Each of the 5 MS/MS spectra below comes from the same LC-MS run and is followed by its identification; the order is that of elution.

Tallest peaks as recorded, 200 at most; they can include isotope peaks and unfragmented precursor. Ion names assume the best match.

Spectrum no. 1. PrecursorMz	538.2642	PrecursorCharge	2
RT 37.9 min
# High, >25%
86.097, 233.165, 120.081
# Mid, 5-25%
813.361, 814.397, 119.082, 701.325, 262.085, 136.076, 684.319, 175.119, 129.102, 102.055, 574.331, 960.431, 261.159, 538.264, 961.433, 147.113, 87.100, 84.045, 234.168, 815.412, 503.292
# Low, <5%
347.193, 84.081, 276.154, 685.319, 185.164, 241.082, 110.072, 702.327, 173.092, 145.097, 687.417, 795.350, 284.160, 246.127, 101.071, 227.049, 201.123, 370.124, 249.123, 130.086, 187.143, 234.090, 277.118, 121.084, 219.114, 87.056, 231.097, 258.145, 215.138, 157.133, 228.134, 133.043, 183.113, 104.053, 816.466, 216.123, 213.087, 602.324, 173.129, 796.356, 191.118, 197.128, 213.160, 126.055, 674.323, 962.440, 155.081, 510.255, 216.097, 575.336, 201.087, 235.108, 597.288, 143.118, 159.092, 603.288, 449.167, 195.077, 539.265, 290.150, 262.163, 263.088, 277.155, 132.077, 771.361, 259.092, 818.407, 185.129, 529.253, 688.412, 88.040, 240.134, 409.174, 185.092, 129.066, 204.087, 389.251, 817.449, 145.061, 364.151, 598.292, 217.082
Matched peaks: Imm-L/I (86.097) | a2 (233.165) | Imm-F (120.081) | y7 (813.361) | Imm-Y (136.076) | y6 (684.319) | y1-H2O (129.102) | Imm-E (102.055) | y8 (960.431) | b2 (261.159) | y8 isotope (961.433) | y1 (147.113) | Imm-L/I isotope (87.100) | Imm-E-H2O (84.045) | a2 isotope (234.168) | y3 (347.193) | Imm-K-NH3 (84.081) | y2 (276.154) | y6 isotope (685.319) | int AE-CO (173.092) | y7-H2O (795.350) | int FE-CO (249.123) | y1-NH3 (130.086) | int FE (277.118) | Imm-F isotope (121.084) | y2-H2O (258.145) | y7-H2O isotope (796.356) | y8 2nd isotope (962.440) | y4 (510.255) | int AE (201.087) | int YA (235.108) | y5 (597.288) | b2 isotope (262.163) | y2 isotope (277.155) | int SSYA (409.174) | int FES (364.151) | y5 isotope (598.292) | int ES (217.082)
Call: IFESSYAEK as its M+2 isotope
Match confidence: 99%
Chemical formula: C49H72N10O17
Stretches of unproven order: none

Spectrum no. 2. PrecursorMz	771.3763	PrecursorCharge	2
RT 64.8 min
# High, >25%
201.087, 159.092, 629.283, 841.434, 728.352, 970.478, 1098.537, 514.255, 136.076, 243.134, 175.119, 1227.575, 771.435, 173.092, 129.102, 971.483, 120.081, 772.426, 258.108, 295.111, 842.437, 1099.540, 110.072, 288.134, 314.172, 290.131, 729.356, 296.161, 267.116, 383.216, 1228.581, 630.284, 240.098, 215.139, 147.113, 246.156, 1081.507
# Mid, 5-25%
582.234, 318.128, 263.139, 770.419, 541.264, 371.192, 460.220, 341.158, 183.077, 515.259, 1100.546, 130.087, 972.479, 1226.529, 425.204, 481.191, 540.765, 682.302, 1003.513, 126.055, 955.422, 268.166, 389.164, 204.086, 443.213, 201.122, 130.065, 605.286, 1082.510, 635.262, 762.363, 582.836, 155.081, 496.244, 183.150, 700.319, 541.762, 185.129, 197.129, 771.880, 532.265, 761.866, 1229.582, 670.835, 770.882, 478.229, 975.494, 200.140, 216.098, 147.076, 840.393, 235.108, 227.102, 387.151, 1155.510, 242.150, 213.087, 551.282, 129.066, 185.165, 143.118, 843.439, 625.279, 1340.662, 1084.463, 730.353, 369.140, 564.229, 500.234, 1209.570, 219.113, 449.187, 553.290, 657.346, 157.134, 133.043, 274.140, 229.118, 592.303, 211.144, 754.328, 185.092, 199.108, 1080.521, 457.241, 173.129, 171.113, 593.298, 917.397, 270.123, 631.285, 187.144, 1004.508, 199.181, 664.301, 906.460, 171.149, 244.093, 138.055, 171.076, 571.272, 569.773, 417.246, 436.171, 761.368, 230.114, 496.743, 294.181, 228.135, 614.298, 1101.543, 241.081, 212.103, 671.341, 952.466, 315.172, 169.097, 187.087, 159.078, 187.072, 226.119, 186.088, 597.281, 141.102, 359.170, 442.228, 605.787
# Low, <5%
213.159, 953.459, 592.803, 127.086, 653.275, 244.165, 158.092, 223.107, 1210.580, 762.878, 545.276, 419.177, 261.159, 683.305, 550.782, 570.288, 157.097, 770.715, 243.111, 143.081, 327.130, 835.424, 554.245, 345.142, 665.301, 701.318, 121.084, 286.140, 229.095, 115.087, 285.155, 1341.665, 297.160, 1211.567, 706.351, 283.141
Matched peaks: b2 (201.087) | y5 (629.283) | y7 (841.434) | y6 (728.352) | y8 (970.478) | y9 (1098.537) | y4 (514.255) | int LE (243.134) | y1 (175.119) | y10 (1227.575) | a2 (173.092) | y8 isotope (971.483) | int EQ (258.108) | y7 isotope (842.437) | y9 isotope (1099.540) | Imm-H (110.072) | b3 (314.172) | y6 isotope (729.356) | b3-H2O (296.161) | y3 (383.216) | y10 isotope (1228.581) | y5 isotope (630.284) | int EQ-H2O (240.098) | int LE-CO (215.139) | y2 (246.156) | y9-NH3 (1081.507) | y9-NH3 2+ (541.264) | int LEQ (371.192) | b2-H2O (183.077) | y4 isotope (515.259) | y9 2nd isotope (1100.546) | y8 2nd isotope (972.479) | b4-H2O (425.204) | y9-H2O 2+ (540.765) | b6-H2O (682.302) | b4 (443.213) | y10-H2O 2+ (605.286) | y9-NH3 isotope (1082.510) | precursor-NH3 2+ (762.363) | y4-H2O (496.244) | b6 (700.319) | y9-NH3 2+ isotope (541.762) | int AL (185.129) | precursor-H2O 2+ (761.866) | y10 2nd isotope (1229.582) | y11 2+ (670.835) | int EQE (387.151) | int LV-CO (185.165) | y7 2nd isotope (843.439) | y11 (1340.662) | y6 2nd isotope (730.353) | int EQE-H2O (369.140) | int LEQE (500.234) | y10-H2O (1209.570) | int AL-CO (157.134) | y9-H2O (1080.521) | y5 2nd isotope (631.285) | b5 (571.272) | int EQ-CO (230.114) | y10 2+ (614.298) | y9 3rd isotope (1101.543) | y11 2+ isotope (671.341) | y8-H2O (952.466) | b3 isotope (315.172) | int ALEQ (442.228) | y10-H2O 2+ isotope (605.787) | int LV (213.159) | y1-NH3 (158.092) | y10-H2O isotope (1210.580) | b6-H2O isotope (683.305) | b5-NH3 (554.245) | b6 isotope (701.318) | y11 isotope (1341.665) | y12 2+ (706.351)
Call: EALEQELVDMHAR as its M+1 isotope
Match confidence: 99%
Chemical formula: C64H105N19O23S
Stretches of unproven order: none

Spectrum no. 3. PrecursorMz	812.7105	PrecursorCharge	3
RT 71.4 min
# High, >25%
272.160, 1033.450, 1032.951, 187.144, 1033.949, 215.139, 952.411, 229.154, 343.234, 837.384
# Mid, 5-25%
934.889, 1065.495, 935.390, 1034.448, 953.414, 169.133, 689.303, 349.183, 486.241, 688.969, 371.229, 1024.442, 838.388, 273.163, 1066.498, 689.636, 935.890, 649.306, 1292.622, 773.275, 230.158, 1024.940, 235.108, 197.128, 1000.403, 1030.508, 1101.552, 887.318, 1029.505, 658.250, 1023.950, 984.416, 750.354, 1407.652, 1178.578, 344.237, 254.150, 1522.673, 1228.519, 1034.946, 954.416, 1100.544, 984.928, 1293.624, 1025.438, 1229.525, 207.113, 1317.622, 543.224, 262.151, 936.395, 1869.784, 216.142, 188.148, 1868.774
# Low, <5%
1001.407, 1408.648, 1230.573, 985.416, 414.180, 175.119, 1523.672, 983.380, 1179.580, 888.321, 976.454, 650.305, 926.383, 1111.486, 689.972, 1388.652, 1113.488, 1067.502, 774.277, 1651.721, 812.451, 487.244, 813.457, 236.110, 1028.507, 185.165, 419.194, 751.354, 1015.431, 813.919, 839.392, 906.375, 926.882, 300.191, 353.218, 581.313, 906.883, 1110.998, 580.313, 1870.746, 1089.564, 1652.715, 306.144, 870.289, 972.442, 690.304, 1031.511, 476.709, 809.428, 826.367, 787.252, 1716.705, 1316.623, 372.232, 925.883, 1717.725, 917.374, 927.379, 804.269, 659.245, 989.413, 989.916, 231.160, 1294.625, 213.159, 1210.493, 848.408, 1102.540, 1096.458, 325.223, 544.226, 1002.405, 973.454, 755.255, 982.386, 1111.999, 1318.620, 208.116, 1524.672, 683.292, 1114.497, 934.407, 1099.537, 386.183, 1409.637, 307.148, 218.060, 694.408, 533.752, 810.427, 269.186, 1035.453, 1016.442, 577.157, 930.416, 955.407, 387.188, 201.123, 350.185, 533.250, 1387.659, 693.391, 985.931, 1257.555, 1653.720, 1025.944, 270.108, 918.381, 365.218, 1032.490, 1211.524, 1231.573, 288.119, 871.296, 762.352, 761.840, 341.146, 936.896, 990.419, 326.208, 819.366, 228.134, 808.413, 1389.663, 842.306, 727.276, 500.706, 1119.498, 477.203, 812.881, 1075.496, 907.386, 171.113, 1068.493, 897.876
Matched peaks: b3 (272.160) | y18 2+ isotope (1033.450) | y18 2+ (1032.951) | a2 (187.144) | y18 2+ 2nd isotope (1033.949) | b2 (215.139) | y8 (952.411) | a4 (343.234) | y7 (837.384) | y16 2+ (934.889) | y9 (1065.495) | y16 2+ isotope (935.390) | y18 2+ 3rd isotope (1034.448) | y8 isotope (953.414) | y3 (349.183) | y4 (486.241) | b4 (371.229) | y18-NH3 2+ (1024.442) | y7 isotope (838.388) | b3 isotope (273.163) | y9 isotope (1066.498) | y16 2+ 2nd isotope (935.890) | y5 (649.306) | y11 (1292.622) | y18-NH3 2+ isotope (1024.940) | b2-H2O (197.128) | int PVGC(cam)ED (658.250) | y18-H2O 2+ (1023.950) | y17 2+ (984.416) | y6 (750.354) | y12 (1407.652) | y10 (1178.578) | a4 isotope (344.237) | b3-H2O (254.150) | y13 (1522.673) | y8 2nd isotope (954.416) | y11 isotope (1293.624) | y18-NH3 2+ 2nd isotope (1025.438) | int PVGC(cam)E (543.224) | y2 (262.151) | y16 2+ 3rd isotope (936.395) | y16 isotope (1869.784) | b2 isotope (216.142) | a2 isotope (188.148) | y16 (1868.774) | y12 isotope (1408.648) | int PVGC(cam) (414.180) | y1 (175.119) | y13 isotope (1523.672) | y10 isotope (1179.580) | y5 isotope (650.305) | y16-NH3 2+ (926.383) | y9 2nd isotope (1067.502) | y14 (1651.721) | y4 isotope (487.244) | y7 2+ (419.194) | y6 isotope (751.354) | y7 2nd isotope (839.392) | y15 2+ (906.375) | y16-NH3 2+ isotope (926.882) | b4-H2O (353.218) | y15 2+ isotope (906.883) | y20 2+ (1110.998) | y14 isotope (1652.715) | y8 2+ (476.709) | y14 2+ (826.367) | b4 isotope (372.232) | y16-H2O 2+ (925.883) | y16-NH3 2+ 2nd isotope (927.379) | y11 2nd isotope (1294.625) | int PVGC(cam)E isotope (544.226) | y13 2nd isotope (1524.672) | y8-H2O (934.407) | int GC(cam) (218.060) | y9 2+ isotope (533.752) | y3 isotope (350.185) | y9 2+ (533.250) | y14 2nd isotope (1653.720) | y18-NH3 2+ 3rd isotope (1025.944) | y13 2+ (761.840) | y7-H2O (819.366) | int NL (228.134) | y15 2+ 2nd isotope (907.386) | int LG (171.113)
Call: TLGVPVGC(cam)EDDNLIDSTYHSSR as its M+1 isotope
Match confidence: 99%
Chemical formula: C101H159N29O39S
Stretches of unproven order: T1-L2

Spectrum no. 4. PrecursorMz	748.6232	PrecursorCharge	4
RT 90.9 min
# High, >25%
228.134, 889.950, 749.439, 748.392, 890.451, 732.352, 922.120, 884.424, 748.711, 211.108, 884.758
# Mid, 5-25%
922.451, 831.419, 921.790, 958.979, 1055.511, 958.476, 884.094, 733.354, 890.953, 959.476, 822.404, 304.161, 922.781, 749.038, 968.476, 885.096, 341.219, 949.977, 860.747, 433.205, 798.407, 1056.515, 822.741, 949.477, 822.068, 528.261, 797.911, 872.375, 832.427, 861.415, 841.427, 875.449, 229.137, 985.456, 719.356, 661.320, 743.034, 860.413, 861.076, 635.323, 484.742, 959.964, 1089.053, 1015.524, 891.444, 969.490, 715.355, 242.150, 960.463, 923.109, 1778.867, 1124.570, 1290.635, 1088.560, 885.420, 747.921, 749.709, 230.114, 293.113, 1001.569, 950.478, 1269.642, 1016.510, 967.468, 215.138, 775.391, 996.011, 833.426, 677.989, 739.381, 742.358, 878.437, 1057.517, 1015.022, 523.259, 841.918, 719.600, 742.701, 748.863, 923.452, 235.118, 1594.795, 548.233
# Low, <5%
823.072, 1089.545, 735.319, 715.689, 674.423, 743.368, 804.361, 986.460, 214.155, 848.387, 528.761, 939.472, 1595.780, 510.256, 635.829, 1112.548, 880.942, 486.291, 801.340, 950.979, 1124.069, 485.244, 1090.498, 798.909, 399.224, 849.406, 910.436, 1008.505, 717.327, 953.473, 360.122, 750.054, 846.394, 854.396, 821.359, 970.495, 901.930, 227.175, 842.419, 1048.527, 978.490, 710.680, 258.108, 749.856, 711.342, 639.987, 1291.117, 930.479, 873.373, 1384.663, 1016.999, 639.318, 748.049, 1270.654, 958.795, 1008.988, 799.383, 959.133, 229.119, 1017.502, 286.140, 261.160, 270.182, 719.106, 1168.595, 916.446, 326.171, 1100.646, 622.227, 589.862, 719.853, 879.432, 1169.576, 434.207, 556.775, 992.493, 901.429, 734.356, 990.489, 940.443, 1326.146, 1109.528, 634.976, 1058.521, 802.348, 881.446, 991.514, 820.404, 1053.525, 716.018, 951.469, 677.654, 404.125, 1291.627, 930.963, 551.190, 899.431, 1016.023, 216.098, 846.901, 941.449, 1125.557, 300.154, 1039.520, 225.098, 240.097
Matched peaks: b2 (228.134) | y16 2+ (889.950) | y16 2+ isotope (890.451) | y6 (732.352) | y25 3+ isotope (922.120) | y24 3+ isotope (884.424) | b2-NH3 (211.108) | y24 3+ 2nd isotope (884.758) | y25 3+ 2nd isotope (922.451) | y7 (831.419) | y25 3+ (921.790) | y17 2+ isotope (958.979) | y9 (1055.511) | y17 2+ (958.476) | y24 3+ (884.094) | y6 isotope (733.354) | y16 2+ 2nd isotope (890.953) | y17 2+ 2nd isotope (959.476) | y22 3+ isotope (822.404) | y2 (304.161) | y25 3+ 3rd isotope (922.781) | y8 (968.476) | y24 3+ 3rd isotope (885.096) | b3 (341.219) | y17-H2O 2+ isotope (949.977) | y23 3+ isotope (860.747) | y3 (433.205) | y14 2+ isotope (798.407) | y9 isotope (1056.515) | y22 3+ 2nd isotope (822.741) | y17-H2O 2+ (949.477) | y22 3+ (822.068) | y9 2+ (528.261) | y14 2+ (797.911) | y7 isotope (832.427) | y23 3+ 3rd isotope (861.415) | y15 2+ (841.427) | b2 isotope (229.137) | y5 (661.320) | y23 3+ (860.413) | y23 3+ 2nd isotope (861.076) | y11 2+ (635.323) | y8 2+ (484.742) | b18-NH3 2+ (959.964) | y19 2+ isotope (1089.053) | y18 2+ isotope (1015.524) | int QI (242.150) | b18-NH3 2+ isotope (960.463) | y16 (1778.867) | y20 2+ isotope (1124.570) | y19 2+ (1088.560) | y17-H2O 2+ 2nd isotope (950.478) | y11 (1269.642) | int TI (215.138) | y7 2nd isotope (833.426) | y9 2nd isotope (1057.517) | y18 2+ (1015.022) | int HP (235.118) | y14 (1594.795) | y4 (548.233) | y22 3+ 3rd isotope (823.072) | int QI-CO (214.155) | y9 2+ isotope (528.761) | b26 3+ (939.472) | b5-NH3 (510.256) | y11 2+ isotope (635.829) | y16-H2O 2+ (880.942) | y17-H2O 2+ 3rd isotope (950.979) | y20 2+ (1124.069) | y8 2+ isotope (485.244) | y14 2+ 2nd isotope (798.909) | int VALD (399.224) | y12 (1384.663) | y17 3+ (639.318) | y11 isotope (1270.654) | int LD (229.119) | int FI (261.160) | y10 (1168.595) | int PLD (326.171) | y3 isotope (434.207) | y6 2nd isotope (734.356) | y9 3rd isotope (1058.521) | y16-H2O 2+ isotope (881.446) | int ADGC(cam) (404.125) | y18 2+ 2nd isotope (1016.023) | int IAD (300.154) | int SH (225.098)
Call: VQIADGC(cam)AFIHPSPLDTISHVALDEER as its M+1 isotope
Match confidence: 99%
Chemical formula: C130H204N36O43S
Stretches of unproven order: V1-Q2, G6-C7, P14-L15

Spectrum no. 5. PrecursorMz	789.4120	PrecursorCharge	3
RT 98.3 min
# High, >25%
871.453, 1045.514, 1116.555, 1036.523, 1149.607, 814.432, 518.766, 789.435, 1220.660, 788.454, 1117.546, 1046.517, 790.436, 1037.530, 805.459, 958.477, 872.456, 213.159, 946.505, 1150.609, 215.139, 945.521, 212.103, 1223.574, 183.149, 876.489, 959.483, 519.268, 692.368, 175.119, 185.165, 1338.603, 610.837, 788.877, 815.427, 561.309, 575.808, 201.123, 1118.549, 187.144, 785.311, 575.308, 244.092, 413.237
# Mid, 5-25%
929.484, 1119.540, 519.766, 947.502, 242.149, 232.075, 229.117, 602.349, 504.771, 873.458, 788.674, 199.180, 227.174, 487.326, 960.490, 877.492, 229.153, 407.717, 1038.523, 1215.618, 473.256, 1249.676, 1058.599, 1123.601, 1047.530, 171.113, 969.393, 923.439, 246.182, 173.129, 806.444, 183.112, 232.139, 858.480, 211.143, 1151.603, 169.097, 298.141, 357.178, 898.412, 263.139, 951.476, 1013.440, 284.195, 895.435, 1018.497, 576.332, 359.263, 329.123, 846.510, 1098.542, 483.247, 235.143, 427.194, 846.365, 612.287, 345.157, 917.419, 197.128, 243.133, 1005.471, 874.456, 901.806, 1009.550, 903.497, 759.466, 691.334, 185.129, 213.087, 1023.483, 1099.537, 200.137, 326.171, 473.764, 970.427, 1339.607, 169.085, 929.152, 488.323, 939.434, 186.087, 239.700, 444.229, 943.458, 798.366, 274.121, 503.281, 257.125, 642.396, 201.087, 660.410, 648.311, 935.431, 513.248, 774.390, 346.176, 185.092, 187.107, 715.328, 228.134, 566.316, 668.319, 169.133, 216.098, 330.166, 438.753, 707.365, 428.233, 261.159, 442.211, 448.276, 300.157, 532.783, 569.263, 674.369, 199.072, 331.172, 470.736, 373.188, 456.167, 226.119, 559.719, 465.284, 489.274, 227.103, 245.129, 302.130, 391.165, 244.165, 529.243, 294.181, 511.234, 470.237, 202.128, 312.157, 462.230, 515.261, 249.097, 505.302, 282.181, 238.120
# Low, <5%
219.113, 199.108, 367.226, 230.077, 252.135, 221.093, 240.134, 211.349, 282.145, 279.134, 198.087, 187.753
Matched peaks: y8 (871.453) | y10 (1045.514) | y11 (1116.555) | b9 (1036.523) | b10 (1149.607) | y7 (814.432) | b9 2+ (518.766) | y10 isotope (1046.517) | b9 isotope (1037.530) | b7 (805.459) | y9 (958.477) | y8 isotope (872.456) | int LV (213.159) | b10 isotope (1150.609) | a2 (215.139) | b8 (876.489) | y9 isotope (959.483) | b9 2+ isotope (519.268) | b6 (692.368) | int LV-CO (185.165) | b10 2+ isotope (575.808) | b10 2+ (575.308) | int DQ (244.092) | b9 2+ 2nd isotope (519.766) | int LQ (242.149) | int AC(cam) (232.075) | y5 (602.349) | y8 2nd isotope (873.458) | int LL-CO (199.180) | int LL (227.174) | y4 (487.326) | y9 2nd isotope (960.490) | b8 isotope (877.492) | y2-NH3 (229.153) | y7 2+ (407.717) | y12 (1215.618) | int VA (171.113) | y2 (246.182) | b8-H2O (858.480) | b10 2nd isotope (1151.603) | int DQL (357.178) | int LVA (284.195) | b9-H2O (1018.497) | y3 (359.263) | y11-H2O (1098.542) | int IAC(cam) (345.157) | b2 (243.133) | y8 3rd isotope (874.456) | int AI (185.129) | int PD (213.087) | y11-H2O isotope (1099.537) | int AC(cam)LV (444.229) | int C(cam)L (274.121) | int PD-CO (185.092) | int PDDQLV (668.319) | int DQ-CO (216.098) | b8 2+ (438.753) | b6-H2O (674.369) | y9-H2O 2+ (470.736) | int C(cam)LV (373.188) | y4 2+ (244.165)
Call: ELLQHAIAC(cam)LVASSGPDDQLVK as its M+2 isotope
Match confidence: 99%
Chemical formula: C102H170N28O34S
Stretches of unproven order: E1-L2, L3-A6, P16-D17, V21-K22

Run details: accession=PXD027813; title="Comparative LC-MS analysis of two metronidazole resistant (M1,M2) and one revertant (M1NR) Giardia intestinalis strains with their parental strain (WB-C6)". The sample originates from Giardia lamblia ATCC 50803. Trophozoites grown to 80% confluence in TYI-S-33, PBS-washed pellets lysed in octyl glucopyranoside/6 M urea, reduced, alkylated, on-filter trypsin digest; label-free 150 min C18 reversed-phase gradient on Q Exactive Plus Orbitrap. Conditions of this sample: material: trophozoite cells; medium: TYI-S-33; strain: WB-C6; genotype: parental, metronidazole sensitive. Digestion: trypsin. Mass spectrometer Q Exactive Plus, fragmentation HCD.